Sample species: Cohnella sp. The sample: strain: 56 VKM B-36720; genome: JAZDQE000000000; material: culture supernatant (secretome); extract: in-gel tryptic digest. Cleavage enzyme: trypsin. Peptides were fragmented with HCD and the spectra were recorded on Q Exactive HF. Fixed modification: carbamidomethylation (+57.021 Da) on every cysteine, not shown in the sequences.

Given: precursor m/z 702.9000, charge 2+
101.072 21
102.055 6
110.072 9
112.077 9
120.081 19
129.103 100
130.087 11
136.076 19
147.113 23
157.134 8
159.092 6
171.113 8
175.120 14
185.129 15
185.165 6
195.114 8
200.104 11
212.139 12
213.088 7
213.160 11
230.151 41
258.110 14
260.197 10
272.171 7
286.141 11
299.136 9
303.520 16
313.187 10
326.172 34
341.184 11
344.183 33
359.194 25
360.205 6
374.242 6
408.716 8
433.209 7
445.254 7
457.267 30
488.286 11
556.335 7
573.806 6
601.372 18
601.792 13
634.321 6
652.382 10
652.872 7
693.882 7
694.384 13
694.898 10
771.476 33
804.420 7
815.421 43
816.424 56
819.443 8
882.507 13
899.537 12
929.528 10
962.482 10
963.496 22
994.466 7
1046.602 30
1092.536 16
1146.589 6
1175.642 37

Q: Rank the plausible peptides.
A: TKEFQGILNNLK
Match probability: 99%

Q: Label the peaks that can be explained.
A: 129.103: y1-H2O; 230.151: b2; 1175.642: y10; 771.476: y7; 1046.602: y9; 359.194: b3; 147.113: y1; 101.072: imm(Q); 120.081: imm(F); 601.372: y5; 694.384: p-NH3++; 882.507: y8-NH3; 899.537: y8; 212.139: b2-H2O; 130.087: y1-NH3; 488.286: y4; 341.184: b3-H2O; 260.197: y2; 652.382: y11++; 804.420: b7; 693.882: p-H2O++; 634.321: b5; 102.055: imm(E); 374.242: y3

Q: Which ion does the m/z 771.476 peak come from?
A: Peak m/z 771.476 -> y7: the last 7 residues (GILNNLK), charge 1+.

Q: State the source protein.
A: Large ribosomal subunit protein uL4 (rplD, A0ABT6T980, Cohnella hashimotonis), residues 136 to 147.

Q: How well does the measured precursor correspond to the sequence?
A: Against the calculated m/z of 702.8959, the error is +5.8 ppm.

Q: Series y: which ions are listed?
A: y1, y2, y3, y4, y5, y7, y8, y9, y10 and y11.